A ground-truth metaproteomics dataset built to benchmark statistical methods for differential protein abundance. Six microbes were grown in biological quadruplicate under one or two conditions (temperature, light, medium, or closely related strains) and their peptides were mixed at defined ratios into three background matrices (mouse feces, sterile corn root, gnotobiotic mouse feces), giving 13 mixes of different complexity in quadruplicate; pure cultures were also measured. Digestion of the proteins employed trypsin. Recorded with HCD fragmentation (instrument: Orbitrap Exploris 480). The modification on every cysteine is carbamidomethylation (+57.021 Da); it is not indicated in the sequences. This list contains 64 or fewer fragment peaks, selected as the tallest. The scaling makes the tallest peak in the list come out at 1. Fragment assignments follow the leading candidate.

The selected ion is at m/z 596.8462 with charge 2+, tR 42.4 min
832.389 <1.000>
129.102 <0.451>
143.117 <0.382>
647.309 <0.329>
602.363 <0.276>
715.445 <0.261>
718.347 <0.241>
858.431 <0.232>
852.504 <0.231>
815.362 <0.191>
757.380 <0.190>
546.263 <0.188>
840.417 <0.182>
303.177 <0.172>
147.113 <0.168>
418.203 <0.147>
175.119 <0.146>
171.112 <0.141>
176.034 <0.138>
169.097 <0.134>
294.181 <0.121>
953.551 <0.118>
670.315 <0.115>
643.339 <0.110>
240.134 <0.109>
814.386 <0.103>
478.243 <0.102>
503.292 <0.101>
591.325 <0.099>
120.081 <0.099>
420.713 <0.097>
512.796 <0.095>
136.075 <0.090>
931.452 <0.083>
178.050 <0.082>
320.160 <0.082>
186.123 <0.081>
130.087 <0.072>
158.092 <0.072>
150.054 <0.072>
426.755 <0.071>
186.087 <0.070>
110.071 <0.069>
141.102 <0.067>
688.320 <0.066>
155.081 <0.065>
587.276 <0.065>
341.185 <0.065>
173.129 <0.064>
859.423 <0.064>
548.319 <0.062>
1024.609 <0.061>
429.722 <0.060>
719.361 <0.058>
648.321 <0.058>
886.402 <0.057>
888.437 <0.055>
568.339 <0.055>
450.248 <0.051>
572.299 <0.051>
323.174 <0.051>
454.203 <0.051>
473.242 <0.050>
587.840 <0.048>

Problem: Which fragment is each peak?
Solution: y1 = 175.12; y2 = 303.18; y4 = 503.29; y5 = 602.36; y6 = 715.45; y7 = 852.50; y7 2+ = 426.76; y8 = 953.55; y9 2+ = 512.80; y10 2+ = 548.32; b2 = 169.10; b3 = 240.13; b4 = 341.19; b5 = 478.24; b6 = 591.33; y1-NH3 = 158.09; b4-H2O = 323.17; a2 = 141.10; a5 = 450.25; parent-H2O 2+ = 587.84; immonium H = 110.07

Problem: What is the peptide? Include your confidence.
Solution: PAATHIVTVQR
Confidence: very high

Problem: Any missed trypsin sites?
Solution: Missed cleavages: none.

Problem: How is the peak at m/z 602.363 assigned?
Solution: mz=602.363; ion=y5; description=the last 5 residues (VTVQR), charge 1+

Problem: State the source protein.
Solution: Dipeptidyl-peptidase (RL0224, Q1MMT9, Rhizobium johnstonii), residues 97 to 107 (not unique: other genes encoding it, 1).

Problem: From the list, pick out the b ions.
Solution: b2, b3, b4, b5 and b6.